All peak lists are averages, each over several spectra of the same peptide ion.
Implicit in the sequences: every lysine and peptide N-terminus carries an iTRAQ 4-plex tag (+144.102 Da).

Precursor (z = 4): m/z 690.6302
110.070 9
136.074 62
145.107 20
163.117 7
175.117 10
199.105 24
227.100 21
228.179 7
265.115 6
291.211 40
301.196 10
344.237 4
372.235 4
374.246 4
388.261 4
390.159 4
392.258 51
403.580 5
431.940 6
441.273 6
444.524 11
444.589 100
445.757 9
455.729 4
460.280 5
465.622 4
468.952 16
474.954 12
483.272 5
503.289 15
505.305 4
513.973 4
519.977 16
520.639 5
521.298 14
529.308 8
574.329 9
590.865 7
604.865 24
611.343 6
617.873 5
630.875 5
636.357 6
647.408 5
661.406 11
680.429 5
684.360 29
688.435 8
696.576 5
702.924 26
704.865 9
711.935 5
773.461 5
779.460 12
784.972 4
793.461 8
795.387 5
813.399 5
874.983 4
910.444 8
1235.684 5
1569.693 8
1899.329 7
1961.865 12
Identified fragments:
mz,ion
136.074,immonium Y
145.107,intact tag
199.105,int TP
227.100,int PE
265.115,int TY
291.211,y(1)
344.237,a(3)
372.235,b(3)
374.246,y(2)-H2O
390.159,int PEY
392.258,y(2)
403.580,b(7)+++
441.273,b(8)+++
455.729,y(6)++
474.954,b(9)+++
503.289,y(3)-H2O
521.298,y(3)
529.308,b(10)+++
604.865,b(7)++
661.406,b(8)++
684.360,y(4)
702.924,b(9)-H2O++
711.935,b(9)++
773.461,b(5)
793.461,b(10)++
795.387,y(5)-H2O
813.399,y(5)
874.983,b(11)++
910.444,y(6)
Putative peptide: AGVKEYKLTYYTPEYETK (prob. 99%)
PTMs: only the fixed ones | Monoisotopic mass: 2758.4917 Da | Explained intensity: 56% | Residues the ladder does not order: A1-V3, K4-E5, Y6-K7

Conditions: The sample comes from Arabidopsis thaliana. The technique used to fragment the peptides was HCD.